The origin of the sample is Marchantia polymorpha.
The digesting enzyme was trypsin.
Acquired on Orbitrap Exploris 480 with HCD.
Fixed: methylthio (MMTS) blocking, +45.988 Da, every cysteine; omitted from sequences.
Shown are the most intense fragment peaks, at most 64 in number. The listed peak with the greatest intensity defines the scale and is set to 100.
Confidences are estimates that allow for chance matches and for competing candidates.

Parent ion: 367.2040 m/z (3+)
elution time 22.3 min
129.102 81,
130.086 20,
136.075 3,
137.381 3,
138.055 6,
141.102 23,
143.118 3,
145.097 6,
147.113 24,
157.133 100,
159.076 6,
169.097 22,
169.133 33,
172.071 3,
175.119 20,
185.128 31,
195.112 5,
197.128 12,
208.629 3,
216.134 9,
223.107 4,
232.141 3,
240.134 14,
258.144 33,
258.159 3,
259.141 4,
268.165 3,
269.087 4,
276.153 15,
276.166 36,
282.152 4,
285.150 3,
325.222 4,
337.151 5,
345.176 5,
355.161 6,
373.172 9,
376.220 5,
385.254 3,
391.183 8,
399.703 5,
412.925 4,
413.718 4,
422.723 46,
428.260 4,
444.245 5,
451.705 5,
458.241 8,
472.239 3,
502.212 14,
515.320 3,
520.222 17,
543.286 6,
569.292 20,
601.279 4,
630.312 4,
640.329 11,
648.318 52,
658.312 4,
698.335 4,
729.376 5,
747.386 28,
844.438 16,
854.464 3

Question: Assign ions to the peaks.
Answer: y1 +K 147.113, y2 +E 276.153, y3 +D 391.183, y4 +E 520.222, y5 +K 648.318, y6 +V 747.386, y7 +P 844.438, y7^2 422.723, y7^3 282.152, y8^2 +A 458.241, b2 +AL 185.128, y1-H2O 129.102, y1-NH3 130.086, y2-H2O 258.144, y3-H2O 373.172, y4-H2O 502.212, y5-H2O 630.312, y6-H2O 729.376, y7-H2O^2 413.718, a2 157.133, int AP-CO 141.102, int AP 169.097, int PV-CO 169.133, int PV 197.128, int APV 268.165, int PVK 325.222, int VKED 472.239, int PVKED 569.292, int PVKEDE 698.335

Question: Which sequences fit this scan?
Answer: ALAPVKEDEK (99%)